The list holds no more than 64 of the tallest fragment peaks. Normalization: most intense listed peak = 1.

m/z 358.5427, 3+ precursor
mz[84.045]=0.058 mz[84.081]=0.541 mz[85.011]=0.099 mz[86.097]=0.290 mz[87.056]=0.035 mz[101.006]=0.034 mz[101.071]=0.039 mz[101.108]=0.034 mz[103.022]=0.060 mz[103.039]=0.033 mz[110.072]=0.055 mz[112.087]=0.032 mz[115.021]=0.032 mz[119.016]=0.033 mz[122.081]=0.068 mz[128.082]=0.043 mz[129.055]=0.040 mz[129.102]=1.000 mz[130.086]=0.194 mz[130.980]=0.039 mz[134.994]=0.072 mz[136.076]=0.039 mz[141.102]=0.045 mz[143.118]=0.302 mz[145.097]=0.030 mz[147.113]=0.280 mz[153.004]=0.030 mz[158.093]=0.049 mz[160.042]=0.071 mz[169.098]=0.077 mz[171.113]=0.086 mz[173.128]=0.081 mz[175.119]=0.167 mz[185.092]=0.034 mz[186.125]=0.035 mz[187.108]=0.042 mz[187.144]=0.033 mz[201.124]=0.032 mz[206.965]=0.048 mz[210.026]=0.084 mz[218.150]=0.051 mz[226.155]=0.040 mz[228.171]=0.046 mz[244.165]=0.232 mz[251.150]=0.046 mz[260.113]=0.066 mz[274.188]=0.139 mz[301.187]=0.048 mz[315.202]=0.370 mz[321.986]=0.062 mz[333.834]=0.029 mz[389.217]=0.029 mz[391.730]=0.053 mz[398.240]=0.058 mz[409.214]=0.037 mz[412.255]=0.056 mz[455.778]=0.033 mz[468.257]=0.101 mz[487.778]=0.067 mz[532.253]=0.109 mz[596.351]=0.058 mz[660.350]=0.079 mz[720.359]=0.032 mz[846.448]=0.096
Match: VKIM(ox)RDPAK (very high, 99%)
Modified residues: oxidation on M4
Formula: C46H84N14O13S
Mass error: -0.0 ppm
Intensity explained: 50%
Bonds covered: 5 of 8
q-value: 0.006
Protein match: Small ribosomal subunit protein uS3 (RPS3, P05750)
Protein positions: 186-194
Precursor neutral mass: 1072.606 Da
Residues the ladder does not order: I3-D6
Matched peaks: imm. K-NH3 (84.081), imm. L/I (86.097), imm. K (101.108), imm. R-NH3 (112.087), y1-H2O (129.102), y1-NH3 (130.086), y1 (147.113), y2-NH3 (201.124), y2 (218.150), b2 (228.171), y3 (315.202), y8-CH4SO 2+ (455.778), y8 2+ (487.778), internal-IM(ox)RD (532.253), y7 (846.448)

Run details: Species in the dataset: Chlamydomonas reinhardtii and Saccharomyces cerevisiae. Experimental condition: material: cell lysate; medium: full medium with 2% glucose; extract: GFP-Trap co-immunoprecipitation, on-bead tryptic digest. Cleaved with trypsin. Acquisition instrument: Q Exactive HF. The peak lists were processed by MaxQuant, which moves fragments of known charge to their 1+ m/z.